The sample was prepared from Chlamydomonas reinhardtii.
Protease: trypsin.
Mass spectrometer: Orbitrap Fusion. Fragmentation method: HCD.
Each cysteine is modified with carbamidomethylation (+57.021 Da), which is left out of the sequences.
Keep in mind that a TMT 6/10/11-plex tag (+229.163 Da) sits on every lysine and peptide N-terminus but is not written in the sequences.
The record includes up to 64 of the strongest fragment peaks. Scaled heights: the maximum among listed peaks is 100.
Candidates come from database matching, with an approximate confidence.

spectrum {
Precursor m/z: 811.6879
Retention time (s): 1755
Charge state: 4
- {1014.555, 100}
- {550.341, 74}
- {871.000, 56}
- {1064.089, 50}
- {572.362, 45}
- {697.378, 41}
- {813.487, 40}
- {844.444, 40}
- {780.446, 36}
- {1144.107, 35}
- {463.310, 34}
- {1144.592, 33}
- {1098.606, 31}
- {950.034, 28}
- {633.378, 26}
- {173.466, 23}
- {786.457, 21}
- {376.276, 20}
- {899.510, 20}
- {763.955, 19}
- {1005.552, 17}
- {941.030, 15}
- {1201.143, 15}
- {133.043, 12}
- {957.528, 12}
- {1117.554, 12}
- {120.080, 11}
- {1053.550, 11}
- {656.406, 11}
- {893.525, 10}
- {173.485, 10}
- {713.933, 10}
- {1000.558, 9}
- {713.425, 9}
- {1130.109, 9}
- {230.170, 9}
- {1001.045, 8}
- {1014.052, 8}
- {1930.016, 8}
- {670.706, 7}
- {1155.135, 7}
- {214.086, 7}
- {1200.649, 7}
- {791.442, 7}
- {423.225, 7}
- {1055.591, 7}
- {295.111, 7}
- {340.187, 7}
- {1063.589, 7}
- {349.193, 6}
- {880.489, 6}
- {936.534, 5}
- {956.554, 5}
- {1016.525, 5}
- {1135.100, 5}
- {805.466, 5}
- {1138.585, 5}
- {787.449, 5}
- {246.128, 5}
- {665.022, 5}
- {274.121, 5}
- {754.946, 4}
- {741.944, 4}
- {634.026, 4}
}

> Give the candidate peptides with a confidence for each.
ITNIDKPANTVDGTEVCLFM(+15.99)SSK
Estimated confidence: very strong

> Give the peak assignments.
1014.555: b15 2+
550.341: y3
871.000: b12 2+
1064.089: b16 2+
572.362: b6 2+
697.378: y4
813.487: b11 2+
844.444: y5
780.446: y5-CH4SO
1144.107: b17 2+
463.310: y2
950.034: b14 2+
633.378: y4-CH4SO
786.457: b5
376.276: y1
899.510: b13 2+
763.955: b10 2+
1005.552: b15-H2O 2+
941.030: b14-H2O 2+
1201.143: b18 2+ iso1
133.043: C(cam) immonium
957.528: y6
1117.554: y7
120.080: F immonium
656.406: b8 2+
893.525: y6-CH4SO
713.933: b9 2+ iso1
713.425: b9 2+
230.170: whole tag
1200.649: b18 2+
295.111: internal-FM(+15.99)
340.187: y4-H2O 2+
349.193: y4 2+
1135.100: b17-H2O 2+
246.128: internal-CL-CO
274.121: internal-CL
754.946: b10-H2O 2+

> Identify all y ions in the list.
y1, y2, y3, y4, y5, y6 and y7.